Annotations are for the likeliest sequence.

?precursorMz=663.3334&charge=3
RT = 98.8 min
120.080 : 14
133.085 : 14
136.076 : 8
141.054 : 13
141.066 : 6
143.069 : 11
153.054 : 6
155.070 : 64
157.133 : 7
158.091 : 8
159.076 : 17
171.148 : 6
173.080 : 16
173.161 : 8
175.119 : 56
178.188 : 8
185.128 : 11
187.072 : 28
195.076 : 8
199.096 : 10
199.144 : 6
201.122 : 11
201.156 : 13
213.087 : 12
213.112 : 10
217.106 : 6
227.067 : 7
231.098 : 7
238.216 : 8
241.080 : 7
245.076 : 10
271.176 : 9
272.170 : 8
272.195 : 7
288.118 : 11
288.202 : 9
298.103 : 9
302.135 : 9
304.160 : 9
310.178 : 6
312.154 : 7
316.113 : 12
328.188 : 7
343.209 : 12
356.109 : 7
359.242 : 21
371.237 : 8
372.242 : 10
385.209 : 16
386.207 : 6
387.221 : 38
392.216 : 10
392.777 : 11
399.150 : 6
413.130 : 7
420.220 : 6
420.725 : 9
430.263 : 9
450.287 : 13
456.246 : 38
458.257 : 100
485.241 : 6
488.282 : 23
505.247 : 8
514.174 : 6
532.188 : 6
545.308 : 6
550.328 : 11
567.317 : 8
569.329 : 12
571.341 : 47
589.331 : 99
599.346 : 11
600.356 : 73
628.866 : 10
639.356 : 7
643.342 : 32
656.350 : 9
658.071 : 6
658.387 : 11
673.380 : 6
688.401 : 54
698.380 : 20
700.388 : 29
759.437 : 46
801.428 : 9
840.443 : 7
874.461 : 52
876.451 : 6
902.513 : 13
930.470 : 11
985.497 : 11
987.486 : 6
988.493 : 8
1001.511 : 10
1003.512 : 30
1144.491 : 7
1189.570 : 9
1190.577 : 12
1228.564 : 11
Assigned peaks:
175.119	y(1) +R
288.202	y(2) +L
359.242	y(3) +A
488.282	y(4) +E
589.331	y(5) +T
688.401	y(6) +V
759.437	y(7) +A
874.461	y(8) +D
1003.512	y(9) +E
1189.570	y(11) +GE
199.144	b(2) +[Dimethyl]-AV
385.209	b(4) +AD
456.246	b(5) +A
569.329	b(6) +L
698.380	b(7) +E
985.497	b(10) +TGE
158.091	y(1)-NH3
271.176	y(2)-NH3
171.148	a(2)
288.118	int(ETG)
298.103	int(GEE-H2O)
302.135	int(TEA)
316.113	int(GEE)
1190.577	y(11) 13C
Best hit: [Dimethyl]-AVADALETGEEDAVTEALR, 0.90
PTMs: dimethylation on the N-terminus | Elemental formula: C83H138N22O34 | Theoretical neutral mass: 1986.9746 Da | Precursor error: +1.9 ppm | Backbone bonds with an ion: 15 of 18 | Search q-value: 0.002 | From protein: Chaperone Ric-8A (Ric8a, Q3TIR3) | Protein positions: 5-23 | Measured neutral mass: 1986.978 Da | Residues the ladder does not order: A1-V2, A3-D4, G9-E10

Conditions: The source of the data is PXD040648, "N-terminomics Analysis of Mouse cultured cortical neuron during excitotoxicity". Species: Mus musculus. The study asks which neuronal proteins are proteolytically processed during glutamate-induced excitotoxicity, using N-terminomics (TAILS) on cultured mouse cortical neurons. Untreated neurons and neurons treated with 100 µM glutamate, with or without 20 µM calpeptin, for 30 or 240 min were differentially dimethyl-labelled and combined 1:1, in three biological replicates. These runs appear to be fractions of a calpeptin plus glutamate, 240 min, replicate 3 mix. RIPA lysates, acetone precipitation, reduction/alkylation, light/heavy formaldehyde dimethylation, 1:1 mixing, trypsin digestion, polyglycerol-aldehyde negative selection of N-terminal peptides (TAILS), SDB-RPS desalting, fractionation, LC-MS/MS on LTQ-Orbitrap. Sample conditions: strain: C57BL/6; material: primary cortical neurons (embryonic, 7 days in vitro); medium: neurobasal medium with B27; extract: N-terminal peptide enrichment (TAILS); fraction: fraction 1. Proteolysis was carried out with trypsin. Data were collected with HCD fragmentation on LTQ Orbitrap.